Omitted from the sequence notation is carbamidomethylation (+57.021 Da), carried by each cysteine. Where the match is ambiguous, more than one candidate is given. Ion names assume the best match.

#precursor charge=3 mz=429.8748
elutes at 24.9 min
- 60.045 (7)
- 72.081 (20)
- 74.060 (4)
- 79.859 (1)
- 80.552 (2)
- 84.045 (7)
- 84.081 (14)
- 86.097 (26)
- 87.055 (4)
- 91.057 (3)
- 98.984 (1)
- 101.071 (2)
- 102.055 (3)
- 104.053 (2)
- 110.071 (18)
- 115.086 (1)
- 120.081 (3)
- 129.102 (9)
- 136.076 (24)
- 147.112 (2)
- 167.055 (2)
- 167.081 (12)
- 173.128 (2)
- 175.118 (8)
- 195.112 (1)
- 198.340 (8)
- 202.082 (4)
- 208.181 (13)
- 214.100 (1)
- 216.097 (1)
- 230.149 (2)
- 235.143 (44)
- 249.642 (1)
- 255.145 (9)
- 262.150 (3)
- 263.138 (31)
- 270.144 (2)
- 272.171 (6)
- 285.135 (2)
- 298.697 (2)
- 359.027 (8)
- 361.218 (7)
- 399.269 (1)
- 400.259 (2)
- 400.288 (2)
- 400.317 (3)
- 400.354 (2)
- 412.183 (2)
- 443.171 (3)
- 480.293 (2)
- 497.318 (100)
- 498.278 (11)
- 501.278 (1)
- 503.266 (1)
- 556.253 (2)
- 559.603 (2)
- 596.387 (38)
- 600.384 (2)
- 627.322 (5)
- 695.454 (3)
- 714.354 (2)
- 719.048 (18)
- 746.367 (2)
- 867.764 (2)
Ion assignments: y1 at 175.118, y2 at 262.150, y3 at 361.218, y4 at 498.278, y4^2+ at 249.642, y5 at 627.322, y6 at 714.354, b4-H2O at 443.171, b5-H2O at 556.253, a1 at 101.071, imm S at 60.045, imm V at 72.081, imm E-H2O at 84.045, imm L/I at 86.097, imm N at 87.055, imm E at 102.055, imm M at 104.053, imm H at 110.071
ID: QMSNLSEHVSR
Probability: 99%
Alternatives: none
Modified residues: none
Calculated mass: 1286.6037 Da
Matched intensity: 25%
From protein: Alanine--tRNA ligase (G4VNT2)
Species: Schistosoma mansoni
Precursor neutral mass: 1286.603 Da

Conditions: Sample origin: Schistosoma mansoni. The sample: material: esophageal fragment of adult worm; time: adult, 45 days after mouse infection. Peptides were generated by digestion with trypsin. MS used: Q Exactive HF.